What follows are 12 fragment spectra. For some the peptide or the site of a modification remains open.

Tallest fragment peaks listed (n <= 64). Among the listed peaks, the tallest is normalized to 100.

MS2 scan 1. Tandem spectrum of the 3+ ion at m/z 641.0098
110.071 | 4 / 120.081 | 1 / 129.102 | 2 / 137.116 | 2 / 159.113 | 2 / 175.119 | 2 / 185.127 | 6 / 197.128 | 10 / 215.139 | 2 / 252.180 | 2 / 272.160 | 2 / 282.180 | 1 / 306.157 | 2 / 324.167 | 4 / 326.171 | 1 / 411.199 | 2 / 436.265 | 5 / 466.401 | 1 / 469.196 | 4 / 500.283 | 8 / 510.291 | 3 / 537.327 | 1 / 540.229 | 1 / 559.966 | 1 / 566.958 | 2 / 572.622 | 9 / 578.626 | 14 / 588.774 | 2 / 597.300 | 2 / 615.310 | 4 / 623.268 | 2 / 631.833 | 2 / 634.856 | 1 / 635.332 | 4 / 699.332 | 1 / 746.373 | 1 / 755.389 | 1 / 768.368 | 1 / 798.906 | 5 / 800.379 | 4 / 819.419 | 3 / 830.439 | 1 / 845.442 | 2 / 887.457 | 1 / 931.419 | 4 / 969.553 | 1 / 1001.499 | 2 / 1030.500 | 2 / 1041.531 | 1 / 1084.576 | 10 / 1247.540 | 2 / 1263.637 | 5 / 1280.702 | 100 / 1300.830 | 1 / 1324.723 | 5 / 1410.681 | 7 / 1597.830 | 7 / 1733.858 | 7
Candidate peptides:
1. SVHSSVPLLNSK[Carbamidomethyl]DPIDR, fair
Fragment assignments: 110.071 imm(H); 159.113 a2; 175.119 y1; 306.157 b3-H2O; 324.167 b3; 411.199 b4; 500.283 y4; 597.300 b6; 615.310 y5; 635.332 parent-NH3(3+); 887.457 y7; 1001.499 y8; 1324.723 y11

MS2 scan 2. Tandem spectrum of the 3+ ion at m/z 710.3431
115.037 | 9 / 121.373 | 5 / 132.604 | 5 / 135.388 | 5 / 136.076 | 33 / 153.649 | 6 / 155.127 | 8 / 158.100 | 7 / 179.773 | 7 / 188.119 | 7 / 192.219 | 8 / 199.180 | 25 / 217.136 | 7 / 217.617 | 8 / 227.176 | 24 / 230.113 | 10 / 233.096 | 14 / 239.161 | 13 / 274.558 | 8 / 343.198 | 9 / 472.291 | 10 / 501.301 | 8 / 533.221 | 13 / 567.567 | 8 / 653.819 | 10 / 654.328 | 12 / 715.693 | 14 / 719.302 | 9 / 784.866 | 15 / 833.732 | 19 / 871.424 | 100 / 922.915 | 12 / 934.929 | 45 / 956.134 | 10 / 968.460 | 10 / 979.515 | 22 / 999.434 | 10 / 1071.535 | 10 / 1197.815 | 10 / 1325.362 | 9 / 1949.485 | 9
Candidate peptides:
1. TQLPYEYYSLPFC[Carbamidomethyl]QPSK[Label:13C(6)15N(2)], fair
Fragment assignments: 136.076 imm(Y); 155.127 y1; 230.113 b2; 343.198 b3; 533.221 internal-PFC[Carbamidomethyl]Q; 871.424 y7; 1071.535 y9

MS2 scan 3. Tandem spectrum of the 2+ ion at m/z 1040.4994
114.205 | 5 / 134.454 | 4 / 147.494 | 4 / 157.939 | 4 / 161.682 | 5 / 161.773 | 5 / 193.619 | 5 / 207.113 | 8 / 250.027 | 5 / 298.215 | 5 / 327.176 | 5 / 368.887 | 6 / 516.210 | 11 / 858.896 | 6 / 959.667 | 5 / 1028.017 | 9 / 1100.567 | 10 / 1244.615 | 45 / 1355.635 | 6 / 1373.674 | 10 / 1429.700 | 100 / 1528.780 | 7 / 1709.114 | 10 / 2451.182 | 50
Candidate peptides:
1. SFESTVGQGSDTYIYIFR[Label:13C(6)15N(4)], tentative
Fragment assignments: 207.113 a2; 1100.567 y8; 1244.615 y10; 1355.635 y11-NH3; 1429.700 y12; 1528.780 y13

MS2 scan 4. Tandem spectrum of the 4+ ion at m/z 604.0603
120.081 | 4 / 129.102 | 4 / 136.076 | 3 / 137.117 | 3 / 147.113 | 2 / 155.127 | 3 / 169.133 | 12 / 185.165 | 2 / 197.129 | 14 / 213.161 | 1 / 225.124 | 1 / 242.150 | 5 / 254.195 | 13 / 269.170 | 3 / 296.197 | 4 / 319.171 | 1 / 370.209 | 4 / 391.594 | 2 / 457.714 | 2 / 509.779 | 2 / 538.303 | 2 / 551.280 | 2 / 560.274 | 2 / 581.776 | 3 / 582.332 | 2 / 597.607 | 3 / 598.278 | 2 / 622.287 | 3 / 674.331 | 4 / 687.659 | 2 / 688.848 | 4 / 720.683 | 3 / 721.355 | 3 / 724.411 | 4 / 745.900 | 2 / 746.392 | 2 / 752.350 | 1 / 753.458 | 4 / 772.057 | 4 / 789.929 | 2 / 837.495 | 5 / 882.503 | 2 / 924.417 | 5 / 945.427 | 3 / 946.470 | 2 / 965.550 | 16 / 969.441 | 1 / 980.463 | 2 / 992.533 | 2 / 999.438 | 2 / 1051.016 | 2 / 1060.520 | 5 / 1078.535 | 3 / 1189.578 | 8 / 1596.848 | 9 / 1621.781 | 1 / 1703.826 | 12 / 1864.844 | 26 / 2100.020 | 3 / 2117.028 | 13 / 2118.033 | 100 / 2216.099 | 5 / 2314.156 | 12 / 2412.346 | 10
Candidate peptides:
1. VPVPEDK[Label:13C(6)15N(2)]YTAQVDAEEK[Label:13C(6)15N(2)]EDVK[Label:13C(6)15N(2)], good
Cleavages seen: 8 of 20
Fragment assignments: 136.076 imm(Y); 137.117 y1-H2O; 155.127 y1; 169.133 a2; 197.129 b2; 254.195 y2; 296.197 b3; 674.331 y17(3+); 688.848 y12(2+); 720.683 b19(3+); 746.392 y6-NH3; 772.057 y20(3+); 946.470 y16(2+); 1051.016 y18-NH3(2+); 1060.520 y9-H2O; 2100.020 y18-H2O; 2118.033 y18; 2314.156 y20

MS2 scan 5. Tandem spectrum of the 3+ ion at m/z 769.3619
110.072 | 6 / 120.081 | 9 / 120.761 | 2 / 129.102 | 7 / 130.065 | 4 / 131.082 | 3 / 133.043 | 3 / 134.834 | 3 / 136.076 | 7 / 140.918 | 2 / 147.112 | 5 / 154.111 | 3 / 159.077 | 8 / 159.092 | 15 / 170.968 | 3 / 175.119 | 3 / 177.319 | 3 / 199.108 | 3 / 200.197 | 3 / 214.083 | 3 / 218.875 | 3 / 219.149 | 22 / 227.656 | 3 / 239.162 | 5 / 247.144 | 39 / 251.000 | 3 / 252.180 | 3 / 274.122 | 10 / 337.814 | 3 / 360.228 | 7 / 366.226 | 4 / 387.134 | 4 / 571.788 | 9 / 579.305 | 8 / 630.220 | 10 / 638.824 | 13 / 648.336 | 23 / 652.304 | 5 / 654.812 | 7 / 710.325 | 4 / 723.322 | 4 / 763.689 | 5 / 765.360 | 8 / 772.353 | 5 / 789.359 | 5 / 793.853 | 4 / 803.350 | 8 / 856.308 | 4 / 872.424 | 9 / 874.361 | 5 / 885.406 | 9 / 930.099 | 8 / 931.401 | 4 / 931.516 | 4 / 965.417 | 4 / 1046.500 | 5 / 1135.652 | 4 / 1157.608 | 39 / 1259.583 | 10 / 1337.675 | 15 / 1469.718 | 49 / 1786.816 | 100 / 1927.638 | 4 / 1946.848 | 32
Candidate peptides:
1. FVLC[Carbamidomethyl]PEC[Carbamidomethyl]ENPETDLHVNPK[Label:13C(6)15N(2)], fair
Fragment assignments: 110.072 imm(H); 120.081 imm(F); 133.043 imm(C(cam)); 219.149 a2; 247.144 b2; 252.180 y2; 274.122 internal-LC[Carbamidomethyl]; 360.228 b3; 366.226 y3; 387.134 internal-C[Carbamidomethyl]PE; 579.305 y10(2+); 630.220 internal-PEC[Carbamidomethyl]EN; 763.689 parent-NH3(3+); 772.353 y13-NH3(2+); 885.406 y15-NH3(2+); 931.516 y8; 965.417 y16-NH3(2+); 1157.608 y10; 1786.816 y15; 1946.848 y16

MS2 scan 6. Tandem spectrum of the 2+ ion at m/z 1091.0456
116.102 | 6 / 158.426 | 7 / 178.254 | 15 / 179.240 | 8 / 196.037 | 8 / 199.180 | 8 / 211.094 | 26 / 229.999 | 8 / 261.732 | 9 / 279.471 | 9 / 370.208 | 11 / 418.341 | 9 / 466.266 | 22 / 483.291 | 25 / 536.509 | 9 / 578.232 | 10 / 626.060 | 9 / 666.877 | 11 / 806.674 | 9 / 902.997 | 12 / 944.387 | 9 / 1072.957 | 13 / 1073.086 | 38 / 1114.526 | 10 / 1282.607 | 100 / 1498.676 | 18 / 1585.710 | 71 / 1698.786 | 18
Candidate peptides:
1. IIANALSSEPAC[Carbamidomethyl]LAEIEEDK[Label:13C(6)15N(2)], good
Cleavages seen: 5 of 19
Fragment assignments: 199.180 a2; 370.208 internal-IANA; 466.266 b5-NH3; 483.291 b5; 1114.526 y9; 1282.607 y11; 1498.676 y13; 1585.710 y14; 1698.786 y15

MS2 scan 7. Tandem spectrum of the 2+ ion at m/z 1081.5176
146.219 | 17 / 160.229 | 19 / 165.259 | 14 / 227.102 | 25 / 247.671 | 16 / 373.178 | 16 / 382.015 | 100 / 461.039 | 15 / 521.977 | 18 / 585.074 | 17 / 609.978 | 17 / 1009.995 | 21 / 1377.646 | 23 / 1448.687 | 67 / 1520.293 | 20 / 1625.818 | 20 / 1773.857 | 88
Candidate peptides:
1. GSPFPEVAESVQQELESYR[Label:13C(6)15N(4)], tentative
Fragment assignments: 1377.646 y11; 1448.687 y12; 1773.857 y15

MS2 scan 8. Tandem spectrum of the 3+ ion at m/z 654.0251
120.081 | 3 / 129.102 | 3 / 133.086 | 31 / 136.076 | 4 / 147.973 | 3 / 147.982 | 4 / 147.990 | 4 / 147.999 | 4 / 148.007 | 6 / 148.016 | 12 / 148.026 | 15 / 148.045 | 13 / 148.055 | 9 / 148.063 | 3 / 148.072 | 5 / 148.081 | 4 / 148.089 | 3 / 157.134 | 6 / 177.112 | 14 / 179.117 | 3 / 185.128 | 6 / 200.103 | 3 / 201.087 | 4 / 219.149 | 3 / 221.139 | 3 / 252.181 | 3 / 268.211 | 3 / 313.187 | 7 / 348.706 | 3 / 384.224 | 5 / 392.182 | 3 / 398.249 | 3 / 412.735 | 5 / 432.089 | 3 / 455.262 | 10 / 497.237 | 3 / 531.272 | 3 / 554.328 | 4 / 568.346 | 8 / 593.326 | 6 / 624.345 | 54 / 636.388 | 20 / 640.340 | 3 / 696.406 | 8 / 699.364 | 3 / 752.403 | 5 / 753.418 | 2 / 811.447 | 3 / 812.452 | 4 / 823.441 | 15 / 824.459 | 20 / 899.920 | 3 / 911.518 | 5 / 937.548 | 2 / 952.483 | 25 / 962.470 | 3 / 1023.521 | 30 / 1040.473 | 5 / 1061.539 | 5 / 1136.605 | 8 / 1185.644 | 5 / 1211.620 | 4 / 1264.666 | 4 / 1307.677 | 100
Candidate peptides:
1. ALQAAIQQLAEAQPEATAK[Label:13C(6)15N(2)], firm
Cleavages seen: 13 of 18
Fragment assignments: 157.134 a2; 185.128 b2; 313.187 b3; 384.224 b4; 398.249 y4; 455.262 b5; 568.346 b6; 624.345 y6; 696.406 b7; 752.403 y7; 823.441 y8; 824.459 b8; 937.548 b9; 952.483 y9; 1023.521 y10; 1136.605 y11; 1264.666 y12

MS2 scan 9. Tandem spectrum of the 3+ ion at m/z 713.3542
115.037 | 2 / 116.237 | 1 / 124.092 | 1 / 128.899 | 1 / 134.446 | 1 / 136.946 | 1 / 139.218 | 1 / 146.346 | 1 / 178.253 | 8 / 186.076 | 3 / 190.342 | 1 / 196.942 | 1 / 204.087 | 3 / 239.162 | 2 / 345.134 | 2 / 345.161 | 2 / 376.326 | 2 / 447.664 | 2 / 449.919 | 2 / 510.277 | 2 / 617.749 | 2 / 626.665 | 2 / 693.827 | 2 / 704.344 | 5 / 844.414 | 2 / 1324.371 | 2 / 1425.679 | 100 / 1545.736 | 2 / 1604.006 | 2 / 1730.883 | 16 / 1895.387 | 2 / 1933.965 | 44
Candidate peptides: no confident match

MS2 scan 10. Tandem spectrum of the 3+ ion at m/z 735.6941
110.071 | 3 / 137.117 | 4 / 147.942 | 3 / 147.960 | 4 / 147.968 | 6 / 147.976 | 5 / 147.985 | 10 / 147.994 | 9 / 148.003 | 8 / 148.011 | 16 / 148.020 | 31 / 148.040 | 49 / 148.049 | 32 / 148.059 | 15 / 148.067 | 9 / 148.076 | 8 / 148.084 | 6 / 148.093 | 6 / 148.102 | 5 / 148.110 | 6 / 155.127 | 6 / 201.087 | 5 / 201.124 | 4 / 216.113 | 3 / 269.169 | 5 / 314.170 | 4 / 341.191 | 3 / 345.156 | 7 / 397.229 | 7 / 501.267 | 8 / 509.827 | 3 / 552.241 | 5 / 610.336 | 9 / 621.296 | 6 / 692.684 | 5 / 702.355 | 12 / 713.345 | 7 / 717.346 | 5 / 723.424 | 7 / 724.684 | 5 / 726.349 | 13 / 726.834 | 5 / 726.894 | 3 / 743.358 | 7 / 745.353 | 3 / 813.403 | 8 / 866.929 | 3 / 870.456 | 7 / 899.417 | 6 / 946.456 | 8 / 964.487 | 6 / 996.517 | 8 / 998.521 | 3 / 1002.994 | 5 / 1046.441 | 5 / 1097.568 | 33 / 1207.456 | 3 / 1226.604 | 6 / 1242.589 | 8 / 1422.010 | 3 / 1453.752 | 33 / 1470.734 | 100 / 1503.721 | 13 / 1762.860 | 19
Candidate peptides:
1. EALEHK[Label:13C(6)15N(2)]DR[Label:13C(6)15N(4)]EDYVPYTGEK[Label:13C(6)15N(2)], firm
Cleavages seen: 10 of 17
Fragment assignments: 110.071 imm(H); 137.117 y1-H2O; 155.127 y1; 201.087 b2; 314.170 b3; 341.191 y3; 621.296 b10(2+); 692.684 y17(3+); 702.355 y6; 743.358 b12-H2O(2+); 745.353 y12(2+); 813.403 y13(2+); 946.456 y15(2+); 964.487 y8; 1002.994 y16(2+); 1503.721 b12; 1762.860 y14

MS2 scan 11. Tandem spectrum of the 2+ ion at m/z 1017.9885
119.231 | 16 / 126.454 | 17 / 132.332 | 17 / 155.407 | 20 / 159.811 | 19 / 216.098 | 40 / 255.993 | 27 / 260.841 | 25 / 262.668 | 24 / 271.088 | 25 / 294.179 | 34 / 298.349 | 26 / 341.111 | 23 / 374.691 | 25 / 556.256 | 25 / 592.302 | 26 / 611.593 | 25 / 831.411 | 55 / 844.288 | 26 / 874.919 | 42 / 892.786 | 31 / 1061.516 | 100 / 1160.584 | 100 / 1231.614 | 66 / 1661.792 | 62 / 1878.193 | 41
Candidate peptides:
1. TNASPGEFAVC[Carbamidomethyl]FTELQQK[Label:13C(6)15N(2)], good
Cleavages seen: 6 of 17
Fragment assignments: 216.098 b2; 831.411 y14(2+); 874.919 y15(2+); 1061.516 y8; 1160.584 y9; 1231.614 y10; 1661.792 y14

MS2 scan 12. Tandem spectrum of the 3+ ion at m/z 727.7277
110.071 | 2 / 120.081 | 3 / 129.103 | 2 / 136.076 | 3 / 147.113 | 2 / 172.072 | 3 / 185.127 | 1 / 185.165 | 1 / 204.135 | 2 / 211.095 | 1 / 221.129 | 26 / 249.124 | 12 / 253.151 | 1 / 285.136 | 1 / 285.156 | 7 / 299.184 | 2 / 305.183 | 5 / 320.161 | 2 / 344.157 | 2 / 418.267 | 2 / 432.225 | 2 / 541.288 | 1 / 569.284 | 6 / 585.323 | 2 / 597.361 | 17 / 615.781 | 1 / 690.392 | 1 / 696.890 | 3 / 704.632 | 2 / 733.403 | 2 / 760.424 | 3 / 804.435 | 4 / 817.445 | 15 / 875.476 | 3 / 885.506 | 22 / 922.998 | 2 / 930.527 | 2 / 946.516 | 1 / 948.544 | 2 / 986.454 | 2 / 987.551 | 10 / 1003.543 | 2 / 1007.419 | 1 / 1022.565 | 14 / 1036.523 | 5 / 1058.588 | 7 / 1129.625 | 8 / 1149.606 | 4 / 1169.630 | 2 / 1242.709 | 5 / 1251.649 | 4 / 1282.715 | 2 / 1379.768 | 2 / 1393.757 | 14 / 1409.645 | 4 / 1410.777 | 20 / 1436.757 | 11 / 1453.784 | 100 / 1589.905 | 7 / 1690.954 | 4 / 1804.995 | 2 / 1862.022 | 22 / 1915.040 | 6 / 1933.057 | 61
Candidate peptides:
1. TFAGNTPLHLAAGLGYPTLTR[Label:13C(6)15N(4)], firm
Cleavages seen: 15 of 20
Fragment assignments: 110.071 imm(H); 120.081 imm(F); 136.076 imm(Y); 172.072 internal-GN; 185.127 y1; 221.129 a2; 249.124 b2; 299.184 y5(2+); 320.161 b3; 344.157 internal-AGNT; 597.361 y5; 690.392 y13(2+); 760.424 y6; 817.445 y7; 922.998 y18-NH3(2+); 930.527 y8; 987.551 y9; 1058.588 y10; 1129.625 y11; 1242.709 y12; 1251.649 b13; 1379.768 y13; 1589.905 y15; 1690.954 y16; 1804.995 y17; 1862.022 y18; 1915.040 y19-H2O; 1933.057 y19

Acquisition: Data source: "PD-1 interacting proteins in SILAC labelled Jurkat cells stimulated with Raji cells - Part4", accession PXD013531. Derived from Homo sapiens. Digestion was done with trypsin. The peptides were measured on Orbitrap Fusion Lumos. The peak lists were processed by MaxQuant, which moves fragments of known charge to their 1+ m/z.